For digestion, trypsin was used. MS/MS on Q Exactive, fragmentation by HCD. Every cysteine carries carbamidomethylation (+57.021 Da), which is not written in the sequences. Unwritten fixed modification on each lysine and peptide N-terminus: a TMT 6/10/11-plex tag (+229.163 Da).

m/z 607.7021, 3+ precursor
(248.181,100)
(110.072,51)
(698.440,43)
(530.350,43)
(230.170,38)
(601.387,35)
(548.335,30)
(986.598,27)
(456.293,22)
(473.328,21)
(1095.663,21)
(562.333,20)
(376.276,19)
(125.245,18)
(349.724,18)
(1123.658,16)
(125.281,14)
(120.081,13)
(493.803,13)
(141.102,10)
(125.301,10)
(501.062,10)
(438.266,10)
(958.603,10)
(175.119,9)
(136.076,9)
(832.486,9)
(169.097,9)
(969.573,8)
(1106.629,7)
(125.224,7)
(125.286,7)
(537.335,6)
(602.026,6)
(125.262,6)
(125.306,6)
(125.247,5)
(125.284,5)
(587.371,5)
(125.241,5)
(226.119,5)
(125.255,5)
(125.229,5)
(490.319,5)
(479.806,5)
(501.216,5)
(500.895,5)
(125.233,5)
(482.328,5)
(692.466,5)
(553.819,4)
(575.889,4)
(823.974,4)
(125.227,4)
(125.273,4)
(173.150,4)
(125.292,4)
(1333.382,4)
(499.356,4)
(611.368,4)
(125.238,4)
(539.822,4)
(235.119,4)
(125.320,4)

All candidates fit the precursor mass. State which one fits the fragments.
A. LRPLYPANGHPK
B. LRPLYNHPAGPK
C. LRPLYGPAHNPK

Answer: B

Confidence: 0.99
Peak identities: immonium H 110.072; immonium Y 136.076; internal-PA-CO 141.102; internal-PA 169.097; internal-PAG 226.119; tag ion 230.170; internal-HP 235.119; y5^2 349.724; y1 376.276; y2 473.328; b2-NH3 482.328; b6^2 493.803; b2 499.356; y3 530.350; b7-NH3^2 553.819; b7^2 562.333; y4 601.387; precursor-NH3^3 602.026; b4-NH3 692.466; y5 698.440; a6 958.603; b6-NH3 969.573; b6 986.598; a7 1095.663; b7-NH3 1106.629; b7 1123.658